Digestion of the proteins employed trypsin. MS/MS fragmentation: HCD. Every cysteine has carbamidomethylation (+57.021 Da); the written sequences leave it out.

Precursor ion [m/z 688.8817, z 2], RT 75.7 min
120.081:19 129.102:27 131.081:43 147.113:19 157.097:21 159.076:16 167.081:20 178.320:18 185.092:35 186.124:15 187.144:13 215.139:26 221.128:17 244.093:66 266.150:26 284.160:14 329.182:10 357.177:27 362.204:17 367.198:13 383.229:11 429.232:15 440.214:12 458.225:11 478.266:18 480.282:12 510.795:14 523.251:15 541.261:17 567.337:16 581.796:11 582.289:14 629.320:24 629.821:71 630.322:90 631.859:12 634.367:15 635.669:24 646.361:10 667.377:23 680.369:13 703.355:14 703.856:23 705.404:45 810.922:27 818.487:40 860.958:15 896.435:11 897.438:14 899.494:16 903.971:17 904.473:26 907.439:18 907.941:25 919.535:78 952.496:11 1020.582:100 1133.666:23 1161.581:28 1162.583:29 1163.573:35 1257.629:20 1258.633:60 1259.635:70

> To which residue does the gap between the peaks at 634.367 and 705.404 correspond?
The spacing of 71.037 matches alanine (A), whose residue mass is 71.037.

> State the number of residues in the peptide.
Residues: 12.

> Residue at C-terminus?
Residue: lysine (K).

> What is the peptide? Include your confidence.
1. (+43.01)-AELTTLARPYAK [probable, 85%]
2. none of these [unlikely, 15%]

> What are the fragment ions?
ion	m/z
y1-H2O	129.10
y1	147.11
b2	244.09
a3	329.18
b3	357.18
b4-H2O	440.21
b4	458.23
y4	478.27
y9++	510.80
b5-H2O	541.26
y10++	567.34
y11++	631.86
y5	634.37
prec-NH3++	680.37
y6	705.40
y7	818.49
b8	899.49
y8	919.54
y9	1020.58
y10	1133.67

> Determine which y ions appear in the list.
y1, y4, y5, y6, y7, y8, y9, y10 and y11.

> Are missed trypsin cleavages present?
No.

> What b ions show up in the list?
b2, b3, b4 and b8.